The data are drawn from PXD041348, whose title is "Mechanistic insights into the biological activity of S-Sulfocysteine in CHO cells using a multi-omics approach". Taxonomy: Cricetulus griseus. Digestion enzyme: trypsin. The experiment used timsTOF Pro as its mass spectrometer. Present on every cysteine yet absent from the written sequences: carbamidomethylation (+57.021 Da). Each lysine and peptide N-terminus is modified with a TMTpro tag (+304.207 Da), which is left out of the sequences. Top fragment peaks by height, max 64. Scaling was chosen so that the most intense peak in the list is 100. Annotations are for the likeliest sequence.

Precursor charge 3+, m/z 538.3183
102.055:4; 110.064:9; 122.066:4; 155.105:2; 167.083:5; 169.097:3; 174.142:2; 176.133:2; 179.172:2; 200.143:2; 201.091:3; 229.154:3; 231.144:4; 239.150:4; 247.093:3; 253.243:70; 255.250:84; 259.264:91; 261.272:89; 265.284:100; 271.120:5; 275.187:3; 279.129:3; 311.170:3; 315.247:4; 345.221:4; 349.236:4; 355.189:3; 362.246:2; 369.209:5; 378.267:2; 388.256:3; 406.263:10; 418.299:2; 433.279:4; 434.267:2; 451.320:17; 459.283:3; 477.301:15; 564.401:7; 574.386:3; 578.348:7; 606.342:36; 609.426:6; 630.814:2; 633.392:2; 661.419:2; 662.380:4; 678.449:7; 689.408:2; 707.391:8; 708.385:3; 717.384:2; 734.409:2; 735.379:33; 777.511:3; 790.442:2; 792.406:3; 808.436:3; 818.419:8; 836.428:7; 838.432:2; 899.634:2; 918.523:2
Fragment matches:
| m/z | ion |
|---|---|
| 451.320 | y1+ +K |
| 564.401 | y2+ +I |
| 678.449 | y3+ +N |
| 777.511 | y4+ +V |
| 406.263 | b1+ +T |
| 477.301 | b2+ +A |
| 606.342 | b3+ +E |
| 735.379 | b4+ +E |
| 836.428 | b5+ +T |
| 661.419 | y3-NH3+ |
| 459.283 | b2-H2O+ |
| 717.384 | b4-H2O+ |
| 818.419 | b5-H2O+ |
| 378.267 | a1+ |
| 578.348 | a3+ |
| 707.391 | a4+ |
| 808.436 | a5+ |
| 102.055 | imm(E) |
Ranking:
  TAEETVNIK	near certain, 99%
Mods: only the fixed ones
Chemical formula: C58[13C]14H123N13[15N]4O23
Monoisotopic mass: 1611.9329 Da
Mass error: +0.1 ppm
Residues the ladder does not order: none